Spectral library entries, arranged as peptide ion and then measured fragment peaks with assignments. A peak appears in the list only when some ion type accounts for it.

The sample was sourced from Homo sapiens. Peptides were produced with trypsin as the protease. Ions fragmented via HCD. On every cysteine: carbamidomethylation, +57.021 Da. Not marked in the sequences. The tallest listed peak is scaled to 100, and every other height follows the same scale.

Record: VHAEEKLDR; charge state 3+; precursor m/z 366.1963
110.071   54 [imm. H]
175.119   34 [y1]
201.087   22 [internal AE]
209.103   38 [internal HA]
209.139   29 [a2]
237.134   59 [b2]
266.167   12 [y4^2+]
290.147   46 [y2]
321.682   23 [y5-18^2+]
330.687   13 [y5^2+]
333.173   87 [y8^3+]
360.522   13 [prec-17^3+]
386.202   22 [y3-17]
395.214   20 [y6^2+]
403.228   100 [y3]
430.728   54 [y7^2+]
437.219   19 [b4]
499.257   88 [y8^2+]
531.331   17 [y4]
789.424   29 [y6]
Posterior probability: 99%